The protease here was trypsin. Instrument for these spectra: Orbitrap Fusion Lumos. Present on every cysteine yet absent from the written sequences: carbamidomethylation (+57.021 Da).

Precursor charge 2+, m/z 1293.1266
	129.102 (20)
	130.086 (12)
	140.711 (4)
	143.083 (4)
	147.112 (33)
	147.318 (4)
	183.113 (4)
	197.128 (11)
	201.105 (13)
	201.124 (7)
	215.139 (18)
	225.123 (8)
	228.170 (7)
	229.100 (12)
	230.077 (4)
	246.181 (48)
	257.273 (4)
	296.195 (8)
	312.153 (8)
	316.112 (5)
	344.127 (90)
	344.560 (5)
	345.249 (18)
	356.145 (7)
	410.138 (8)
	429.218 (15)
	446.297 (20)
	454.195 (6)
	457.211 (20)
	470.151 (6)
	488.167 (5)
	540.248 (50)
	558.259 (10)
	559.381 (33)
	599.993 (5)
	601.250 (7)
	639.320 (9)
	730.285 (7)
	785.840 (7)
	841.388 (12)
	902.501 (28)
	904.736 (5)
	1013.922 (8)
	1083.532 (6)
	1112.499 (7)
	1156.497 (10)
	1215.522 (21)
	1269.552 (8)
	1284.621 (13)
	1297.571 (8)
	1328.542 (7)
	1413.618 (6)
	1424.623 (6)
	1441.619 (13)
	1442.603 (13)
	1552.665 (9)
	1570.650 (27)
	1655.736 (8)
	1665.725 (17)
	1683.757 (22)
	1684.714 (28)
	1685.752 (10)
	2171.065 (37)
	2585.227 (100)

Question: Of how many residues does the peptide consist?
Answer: The peptide is 24 residues long.

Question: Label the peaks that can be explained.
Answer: y(1) = 147.11 | y(2) = 246.18 | y(3) = 345.25 | y(4) = 446.30 | y(5) = 559.38 | y(8) = 902.50 | y(20) = 2171.07 | b(6) = 601.25 | b(7) = 730.29 | b(12) = 1215.52 | b(14) = 1441.62 | b(15) = 1570.65 | b(15)²⁺ = 785.84 | b(16) = 1683.76 | y(1)-H2O = 129.10 | y(1)-NH3 = 130.09 | y(2)-H2O = 228.17 | b(2)-H2O = 225.12 | b(5)-H2O = 454.20 | b(16)-H2O = 1665.73 | b(21)-NH3²⁺ = 1112.50 | a(2) = 215.14 | a(14) = 1413.62 | parent-NH3²⁺ = 1284.62 | parent = 2585.23 | int. TV-H2O = 183.11 | int. PM-CO = 201.11 | int. TV = 201.12 | int. PM = 229.10 | int. GDG = 230.08 | int. GEE = 316.11 | int. PMD = 344.13 | int. PEE = 356.15 | int. SGQR = 429.22 | int. IPMD = 457.21 | int. PMDLT = 558.26

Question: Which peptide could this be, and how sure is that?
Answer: EIGDGEEGSGQRPEEIPMDLTVVK
Match confidence: confident

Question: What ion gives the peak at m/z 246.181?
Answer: Ion y(2) is the peak at m/z 246.181: the last 2 residues (VK), charge 1+.

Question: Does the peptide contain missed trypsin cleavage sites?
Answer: There are none.

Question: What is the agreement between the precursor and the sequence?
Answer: The computed m/z is 1293.1236; the error is therefore +2.3 ppm.